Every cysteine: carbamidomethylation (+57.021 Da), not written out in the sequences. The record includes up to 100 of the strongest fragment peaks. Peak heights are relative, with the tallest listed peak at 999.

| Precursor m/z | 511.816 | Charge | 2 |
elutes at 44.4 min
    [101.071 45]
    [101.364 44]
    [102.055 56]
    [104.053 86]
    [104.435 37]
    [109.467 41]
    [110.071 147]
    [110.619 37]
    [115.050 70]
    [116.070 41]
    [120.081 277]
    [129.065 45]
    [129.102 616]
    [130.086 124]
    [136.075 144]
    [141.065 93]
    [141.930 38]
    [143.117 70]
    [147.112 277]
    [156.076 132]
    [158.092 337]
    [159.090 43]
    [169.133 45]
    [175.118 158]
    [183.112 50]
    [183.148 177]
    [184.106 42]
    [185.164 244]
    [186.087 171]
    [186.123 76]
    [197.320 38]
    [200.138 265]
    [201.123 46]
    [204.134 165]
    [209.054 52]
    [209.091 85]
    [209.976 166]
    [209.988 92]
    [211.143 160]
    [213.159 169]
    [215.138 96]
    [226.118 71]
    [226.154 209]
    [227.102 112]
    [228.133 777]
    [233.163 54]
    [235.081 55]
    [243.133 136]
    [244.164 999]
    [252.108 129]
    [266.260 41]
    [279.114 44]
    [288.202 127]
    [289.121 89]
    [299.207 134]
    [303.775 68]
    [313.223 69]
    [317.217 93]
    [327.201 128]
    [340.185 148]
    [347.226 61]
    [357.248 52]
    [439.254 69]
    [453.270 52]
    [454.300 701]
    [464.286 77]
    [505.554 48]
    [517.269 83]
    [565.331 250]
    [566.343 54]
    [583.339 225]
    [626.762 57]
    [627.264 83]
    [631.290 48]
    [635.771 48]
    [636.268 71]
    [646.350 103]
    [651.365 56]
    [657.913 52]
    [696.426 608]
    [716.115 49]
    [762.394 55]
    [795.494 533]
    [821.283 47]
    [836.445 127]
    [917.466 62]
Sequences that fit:
#1 GGIVLEPLPK: 0.99
Chemical formula: C48H83N11O13; Monoisotopic mass: 1021.6172 Da; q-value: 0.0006; Order not fixed by the main ion series: none
Peaks accounted for:
102.055: imm(E)
115.050: b2
129.102: y1-H2O
130.086: y1-NH3
147.112: y1
183.148: int(PL-CO)
185.164: int(IV-CO)
200.138: a3
209.091: int(EP-H2O)
211.143: int(PL)
213.159: int(IV)
215.138: int(LE-CO)
226.154: y2-H2O
227.102: int(EP)
228.133: b3
243.133: int(LE)
244.164: y2
299.207: a4
327.201: b4
340.185: int(LEP)
357.248: y3
439.254: int(VLEP)
453.270: int(LEPL)
454.300: y4
565.331: y5-H2O
583.339: y5
696.426: y6
795.494: y7

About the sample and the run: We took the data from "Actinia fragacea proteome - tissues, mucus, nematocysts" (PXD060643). Sample organism: Actinia fragacea. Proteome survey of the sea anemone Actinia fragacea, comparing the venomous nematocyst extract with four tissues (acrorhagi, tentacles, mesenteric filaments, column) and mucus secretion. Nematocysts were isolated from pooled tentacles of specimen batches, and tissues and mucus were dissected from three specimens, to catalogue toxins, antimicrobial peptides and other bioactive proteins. Conditions of this sample: extract: SDT buffer protein extract, trypsin digest. Digestion protease: trypsin. The measurements were made on Q Exactive HF.